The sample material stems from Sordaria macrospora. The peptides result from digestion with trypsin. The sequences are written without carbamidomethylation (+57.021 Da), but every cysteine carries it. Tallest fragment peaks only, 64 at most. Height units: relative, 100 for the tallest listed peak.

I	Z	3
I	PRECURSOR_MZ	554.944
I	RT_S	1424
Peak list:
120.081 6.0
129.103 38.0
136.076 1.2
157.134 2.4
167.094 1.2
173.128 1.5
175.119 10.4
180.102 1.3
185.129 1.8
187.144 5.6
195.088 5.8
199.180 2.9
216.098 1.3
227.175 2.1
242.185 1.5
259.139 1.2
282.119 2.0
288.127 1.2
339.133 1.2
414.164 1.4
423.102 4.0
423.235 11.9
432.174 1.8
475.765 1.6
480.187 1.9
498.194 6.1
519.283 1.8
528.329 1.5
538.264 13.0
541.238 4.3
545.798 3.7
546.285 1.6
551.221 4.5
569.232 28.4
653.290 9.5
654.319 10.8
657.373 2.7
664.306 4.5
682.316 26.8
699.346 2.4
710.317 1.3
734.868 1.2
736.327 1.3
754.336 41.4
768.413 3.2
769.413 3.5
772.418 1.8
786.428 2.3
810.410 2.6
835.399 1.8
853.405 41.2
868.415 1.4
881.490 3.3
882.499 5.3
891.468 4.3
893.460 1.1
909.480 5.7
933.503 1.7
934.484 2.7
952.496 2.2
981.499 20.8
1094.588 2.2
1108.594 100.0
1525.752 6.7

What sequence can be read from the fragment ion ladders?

Precursor m/z 554.944, charge 3+, neutral mass 1661.810 Da.

y ions: C-terminus first, starting mass water plus a proton (19.018):
y1 175.119: +156.101 = R
y3 423.235: +248.116 = a gap, perhaps F + T
y4 538.264: +115.029 = D
y5 653.290: +115.026 = D
y6 754.336: +101.046 = T
y7 853.405: +99.069 = V
y8 981.499: +128.094 = K
y9 1094.588: +113.089 = L/I
y? 1525.752: +431.164 = unidentified residues
Gap between the last y ion and the whole peptide (MH+): 137.07 = H

b series, N-terminal residue first, counted from a proton (1.007):
b2 195.088: +194.081 = a gap, perhaps G + H
b3 282.119: +87.031 = S
b5 498.194: +216.075 = a gap, perhaps D + T, or E + S
b6 569.232: +71.038 = A
b7 682.316: +113.084 = L/I
b8 810.410: +128.094 = K
b9 909.480: +99.070 = V

Between the cleavages of b 195.088 and y 1525.752, by the precursor mass: 57.02 = G

From these steps alone: HGS<gap 216.075>ALKVTDD<gap 248.116>R. L stands for leucine or isoleucine, which have the same mass.

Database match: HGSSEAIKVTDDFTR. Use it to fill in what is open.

The gap of 216.075 is SE, calculated 216.075.
The gap of 248.116 is FT, calculated 248.116.
Its calculated mass is 1661.801 Da, and the precursor gives 1661.810.

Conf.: 90%
Annotated peaks:
mz,ion
120.08,immonium F
157.13,int(AI-CO)
167.09,a2
175.12,y1
185.13,int(AI)
195.09,b2
242.19,int(IK)
259.14,y2-NH3
282.12,b3
423.24,y3
480.19,b5-H2O
498.19,b5
538.26,y4
541.24,a6
551.22,b6-H2O
569.23,b6
653.29,y5
654.32,a7
664.31,b7-H2O
682.32,b7
734.87,y13(2+)
736.33,y6-H2O
754.34,y6
810.41,b8
835.40,y7-H2O
853.41,y7
881.49,a9
891.47,b9-H2O
909.48,b9
981.50,y8
1094.59,y9
1525.75,y14